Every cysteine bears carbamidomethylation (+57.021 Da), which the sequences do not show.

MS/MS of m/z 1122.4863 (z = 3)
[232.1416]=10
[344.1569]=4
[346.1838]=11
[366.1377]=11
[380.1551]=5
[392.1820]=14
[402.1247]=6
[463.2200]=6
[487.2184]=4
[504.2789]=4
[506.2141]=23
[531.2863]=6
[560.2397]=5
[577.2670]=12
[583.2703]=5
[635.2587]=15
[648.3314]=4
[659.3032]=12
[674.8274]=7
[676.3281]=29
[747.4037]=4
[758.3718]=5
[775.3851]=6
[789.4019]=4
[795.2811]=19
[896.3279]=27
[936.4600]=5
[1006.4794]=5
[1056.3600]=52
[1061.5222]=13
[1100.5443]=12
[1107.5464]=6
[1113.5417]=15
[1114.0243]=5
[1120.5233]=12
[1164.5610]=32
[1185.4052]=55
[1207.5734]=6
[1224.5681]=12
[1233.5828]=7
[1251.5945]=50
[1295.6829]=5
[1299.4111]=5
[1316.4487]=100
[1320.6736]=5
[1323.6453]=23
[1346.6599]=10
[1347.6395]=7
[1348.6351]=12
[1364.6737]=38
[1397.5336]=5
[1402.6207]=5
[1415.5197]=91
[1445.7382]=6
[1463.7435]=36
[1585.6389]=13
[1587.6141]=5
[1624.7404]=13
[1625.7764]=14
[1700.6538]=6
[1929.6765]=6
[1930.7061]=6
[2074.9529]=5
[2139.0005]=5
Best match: GKWYAGNTQFAVLNDDGIVMECTCECNGR
Probability correct: 99%
Modifications: only the fixed ones | Chemical formula: C140H213N41O48S4 | Matched intensity: 52% | Bonds covered: 16 of 28 | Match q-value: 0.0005 | Precursor neutral mass: 3364.437 Da | Residues the ladder does not order: G1-Q9, L13-D15, G17-I18, G28-R29
Matched peaks:
[232.1416]=10 <y2>
[344.1569]=4 <internal NTQ>
[346.1838]=11 <y3>
[366.1377]=11 <?>
[380.1551]=5 <?>
[392.1820]=14 <?>
[402.1247]=6 <internal NDDG>
[463.2200]=6 <?>
[487.2184]=4 <?>
[504.2789]=4 <?>
[506.2141]=23 <y4>
[531.2863]=6 <?>
[560.2397]=5 <?>
[577.2670]=12 <b10++>
[583.2703]=5 <?>
[635.2587]=15 <y5>
[648.3314]=4 <?>
[659.3032]=12 <?>
[674.8274]=7 <?>
[676.3281]=29 <?>
[747.4037]=4 <?>
[758.3718]=5 <?>
[775.3851]=6 <?>
[789.4019]=4 <?>
[795.2811]=19 <y6>
[896.3279]=27 <y7>
[936.4600]=5 <?>
[1006.4794]=5 <b9>
[1056.3600]=52 <y8>
[1061.5222]=13 <?>
[1100.5443]=12 <?>
[1107.5464]=6 <?>
[1113.5417]=15 <?>
[1114.0243]=5 <?>
[1120.5233]=12 <?>
[1164.5610]=32 <?>
[1185.4052]=55 <y9>
[1207.5734]=6 <b11-NH3>
[1224.5681]=12 <b11>
[1233.5828]=7 <?>
[1251.5945]=50 <?>
[1295.6829]=5 <?>
[1299.4111]=5 <y10-NH3>
[1316.4487]=100 <y10>
[1320.6736]=5 <?>
[1323.6453]=23 <b12>
[1346.6599]=10 <?>
[1347.6395]=7 <?>
[1348.6351]=12 <?>
[1364.6737]=38 <?>
[1397.5336]=5 <y11-H2O>
[1402.6207]=5 <?>
[1415.5197]=91 <y11>
[1445.7382]=6 <?>
[1463.7435]=36 <?>
[1585.6389]=13 <y13>
[1587.6141]=5 <?>
[1624.7404]=13 <?>
[1625.7764]=14 <?>
[1700.6538]=6 <y14>
[1929.6765]=6 <?>
[1930.7061]=6 <?>
[2074.9529]=5 <?>
[2139.0005]=5 <?>

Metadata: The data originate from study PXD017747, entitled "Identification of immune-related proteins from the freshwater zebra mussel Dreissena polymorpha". The sample derives from Dreissena polymorpha. The peptides result from digestion with trypsin. For these measurements the instrument was Q Exactive HF.